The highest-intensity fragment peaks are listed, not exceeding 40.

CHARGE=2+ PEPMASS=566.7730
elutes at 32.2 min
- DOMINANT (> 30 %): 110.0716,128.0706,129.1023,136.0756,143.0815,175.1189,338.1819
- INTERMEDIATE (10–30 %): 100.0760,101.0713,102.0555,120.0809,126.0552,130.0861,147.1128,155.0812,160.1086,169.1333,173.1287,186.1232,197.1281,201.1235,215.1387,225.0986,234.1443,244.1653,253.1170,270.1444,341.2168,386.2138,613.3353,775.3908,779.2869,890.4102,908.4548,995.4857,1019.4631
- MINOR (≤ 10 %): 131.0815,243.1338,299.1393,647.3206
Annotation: 175.1189 y1 +R | 386.2138 y3 +PN | 647.3206 y5 +NF | 775.3908 y6 +Q | 890.4102 y7 +D | 1019.4631 y8 +E | 243.1338 b2 +IE | 215.1387 a2 | 101.0713 Q immonium | 102.0555 E immonium | 120.0809 F immonium
Sequences that fit: {"IEDQNFPNR": "99%"}
Modified residues: none; Molecular formula: C48H73N15O17; Calculated monoisotopic mass: 1131.5309 Da; Precursor error: +0.5 ppm; Neutral mass: 1131.531 Da; Residues the ladder does not order: N5-F6, P7-N8

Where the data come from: Sample organism: Drosophila melanogaster. The proteins underwent trypsin digestion. The peptide ions were fragmented by HCD; the mass spectrometer was Q Exactive.